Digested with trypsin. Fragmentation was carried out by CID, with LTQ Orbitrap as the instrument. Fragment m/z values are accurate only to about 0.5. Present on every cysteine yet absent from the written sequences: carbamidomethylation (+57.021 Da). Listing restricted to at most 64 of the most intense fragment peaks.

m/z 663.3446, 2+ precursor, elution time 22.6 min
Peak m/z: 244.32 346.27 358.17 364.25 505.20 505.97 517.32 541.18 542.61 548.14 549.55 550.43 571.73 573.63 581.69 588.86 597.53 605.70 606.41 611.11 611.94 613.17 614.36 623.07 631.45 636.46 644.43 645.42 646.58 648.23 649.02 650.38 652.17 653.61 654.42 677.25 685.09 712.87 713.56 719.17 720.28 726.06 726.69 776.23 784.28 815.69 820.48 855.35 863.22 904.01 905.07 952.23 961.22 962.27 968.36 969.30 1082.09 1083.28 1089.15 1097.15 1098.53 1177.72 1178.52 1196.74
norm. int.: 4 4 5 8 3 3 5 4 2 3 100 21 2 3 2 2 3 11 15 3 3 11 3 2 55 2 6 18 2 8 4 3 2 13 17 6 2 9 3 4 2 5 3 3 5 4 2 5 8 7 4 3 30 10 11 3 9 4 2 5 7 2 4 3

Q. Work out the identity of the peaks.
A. y3 358.17 | y10^2 549.55 | y11^2 605.70 | y6 613.17 | y6 iso1 614.36 | p-H2O^2 654.42 | b6 712.87 | b7 784.28 | b8 855.35 | y8 863.22 | b9 968.36 | b9 iso1 969.30 | b10 1082.09 | b10 iso1 1083.28

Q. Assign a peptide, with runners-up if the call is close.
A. DISM(ox)HIAAINPK
Certainty: 90%

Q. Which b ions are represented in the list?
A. b6, b7, b8, b9 and b10.

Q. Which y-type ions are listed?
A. y3, y6, y8, y10 and y11.